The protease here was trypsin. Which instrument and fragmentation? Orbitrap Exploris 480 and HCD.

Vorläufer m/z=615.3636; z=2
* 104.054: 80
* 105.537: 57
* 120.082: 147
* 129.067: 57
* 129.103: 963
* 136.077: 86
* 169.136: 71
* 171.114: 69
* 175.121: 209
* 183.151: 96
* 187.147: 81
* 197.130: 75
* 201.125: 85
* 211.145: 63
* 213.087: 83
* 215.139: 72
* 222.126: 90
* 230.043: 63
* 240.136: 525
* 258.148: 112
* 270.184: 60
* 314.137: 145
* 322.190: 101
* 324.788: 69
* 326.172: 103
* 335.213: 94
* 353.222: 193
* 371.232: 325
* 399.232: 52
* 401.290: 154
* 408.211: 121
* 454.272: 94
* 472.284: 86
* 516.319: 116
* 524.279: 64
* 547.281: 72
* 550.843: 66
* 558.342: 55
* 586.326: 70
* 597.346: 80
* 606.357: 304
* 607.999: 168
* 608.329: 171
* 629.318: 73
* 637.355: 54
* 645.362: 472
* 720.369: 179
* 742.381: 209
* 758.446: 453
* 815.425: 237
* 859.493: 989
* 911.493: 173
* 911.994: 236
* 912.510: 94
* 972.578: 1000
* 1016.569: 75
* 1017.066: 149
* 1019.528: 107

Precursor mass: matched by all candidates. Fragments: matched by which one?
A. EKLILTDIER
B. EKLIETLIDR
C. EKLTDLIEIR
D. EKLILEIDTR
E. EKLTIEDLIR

E: EKLTIEDLIR.

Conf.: 0.99
Ions assigned: y(1) (175.121); y(3) (401.290); y(4) (516.319); y(5) (645.362); y(6) (758.446); y(7) (859.493); y(8) (972.578); y(9)²⁺ (550.843); b(2) (258.148); b(3) (371.232); b(4) (472.284); b(2)-H2O (240.136); b(3)-H2O (353.222); b(4)-H2O (454.272); precursor-H2O²⁺ (606.357); internal-LT-CO (187.147); internal-LT-H2O (197.130); internal-LT (215.139)